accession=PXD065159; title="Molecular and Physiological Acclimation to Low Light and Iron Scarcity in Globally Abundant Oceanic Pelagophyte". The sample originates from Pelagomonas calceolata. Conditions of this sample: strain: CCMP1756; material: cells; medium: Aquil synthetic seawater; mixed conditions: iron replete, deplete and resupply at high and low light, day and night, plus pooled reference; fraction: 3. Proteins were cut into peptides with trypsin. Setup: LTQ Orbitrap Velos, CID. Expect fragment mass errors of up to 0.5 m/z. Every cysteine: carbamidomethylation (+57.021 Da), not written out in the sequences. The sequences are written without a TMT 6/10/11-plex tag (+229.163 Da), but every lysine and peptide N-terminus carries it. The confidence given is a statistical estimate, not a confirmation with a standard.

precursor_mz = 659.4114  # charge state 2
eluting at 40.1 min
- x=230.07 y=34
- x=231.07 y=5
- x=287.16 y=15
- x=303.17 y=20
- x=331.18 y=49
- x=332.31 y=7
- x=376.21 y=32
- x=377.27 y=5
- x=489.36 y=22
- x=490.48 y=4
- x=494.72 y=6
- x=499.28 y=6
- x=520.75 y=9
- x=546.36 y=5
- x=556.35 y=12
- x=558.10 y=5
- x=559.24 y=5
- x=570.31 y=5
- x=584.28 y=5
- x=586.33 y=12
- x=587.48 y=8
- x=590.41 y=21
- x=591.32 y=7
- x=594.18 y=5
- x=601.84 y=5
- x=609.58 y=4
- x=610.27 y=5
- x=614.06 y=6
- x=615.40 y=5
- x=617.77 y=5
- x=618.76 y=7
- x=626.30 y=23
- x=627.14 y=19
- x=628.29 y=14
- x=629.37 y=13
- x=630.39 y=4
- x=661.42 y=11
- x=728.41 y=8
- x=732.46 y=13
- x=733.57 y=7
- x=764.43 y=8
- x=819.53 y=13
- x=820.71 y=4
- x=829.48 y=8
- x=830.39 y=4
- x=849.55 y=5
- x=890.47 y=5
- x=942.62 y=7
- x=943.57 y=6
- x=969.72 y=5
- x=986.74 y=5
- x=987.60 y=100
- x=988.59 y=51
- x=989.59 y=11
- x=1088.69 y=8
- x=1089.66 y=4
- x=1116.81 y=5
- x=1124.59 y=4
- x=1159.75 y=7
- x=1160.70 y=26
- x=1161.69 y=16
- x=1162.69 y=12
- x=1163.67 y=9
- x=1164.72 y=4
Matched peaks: 376.21 (y1 +K), 489.36 (y2 +L), 590.41 (y3 +T), 661.42 (y4 +A), 732.46 (y5 +A), 819.53 (y6 +S), 890.47 (y7 +A), 987.60 (y8 +P), 331.18 (b1 +T), 499.28 (b3 +PA), 586.33 (b4 +S), 728.41 (b6 +AA), 829.48 (b7 +T), 942.62 (b8 +L), 303.17 (a1), 377.27 (y1 M+1), 490.48 (y2 M+1), 591.32 (y3 M+1), 733.57 (y5 M+1), 820.71 (y6 M+1), 830.39 (b7 M+1), 988.59 (y8 M+1)
Best candidate: TPASAATLK [firm, 99%]
Modified residues: only the fixed ones
Elemental formula: C53[13C]8H106N12[15N]2O17
Precursor error: +1.0 ppm
Intensity explained: 52%
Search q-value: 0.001
Taxon: Pelagomonas calceolata